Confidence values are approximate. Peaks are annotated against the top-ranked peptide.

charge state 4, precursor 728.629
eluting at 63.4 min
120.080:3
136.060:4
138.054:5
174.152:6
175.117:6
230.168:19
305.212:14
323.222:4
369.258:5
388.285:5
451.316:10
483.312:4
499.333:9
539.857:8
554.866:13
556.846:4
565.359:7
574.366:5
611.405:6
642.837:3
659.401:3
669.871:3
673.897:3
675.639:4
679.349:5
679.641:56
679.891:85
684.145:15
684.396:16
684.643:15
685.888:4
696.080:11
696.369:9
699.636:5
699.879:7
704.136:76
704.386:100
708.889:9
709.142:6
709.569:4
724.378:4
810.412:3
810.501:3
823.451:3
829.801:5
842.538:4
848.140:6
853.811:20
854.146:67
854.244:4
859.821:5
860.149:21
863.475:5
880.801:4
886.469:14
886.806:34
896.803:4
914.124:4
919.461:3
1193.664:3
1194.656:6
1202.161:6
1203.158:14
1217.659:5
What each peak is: y1 +K(tmtpro) (451.32); y3 +GG (565.36); y4++ +K(tmtpro) (499.33); y5++ +D (556.85); y7++ +EE (685.89); b1++ +(tmtpro)-K(tmtpro) (369.26); b3++ +VE (483.31); b4++ +L (539.86); b5-H3PO4++ (574.37); parent-H3PO4++++ (704.14); parent-NH3++++ (724.38); intact tag (305.21); parent-H3PO4++++ iso1 (704.39)
Likeliest peptide: (tmtpro)-K(tmtpro)VELS(ph)ES(ph)EEDK(tmtpro)GGK(tmtpro) (very strong)
PTMs: a TMTpro tag on the N-terminus, a TMTpro tag on K1, phosphorylation on S5, phosphorylation on S7, a TMTpro tag on K11 and a TMTpro tag on K14; Elemental formula: C95[13C]28H209N21[15N]8O45P2; Calculated monoisotopic mass: 2910.5135 Da; Bond coverage: 8 of 13; Observed mass: 2910.487 Da; Order not fixed by the main ion series: V2-E3, S5-S7

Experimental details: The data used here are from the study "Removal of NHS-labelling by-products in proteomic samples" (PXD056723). Organisms in this study: Homo sapiens and Bos taurus. The protease here was trypsin. Instrument: Orbitrap Ascend; fragmentation: HCD.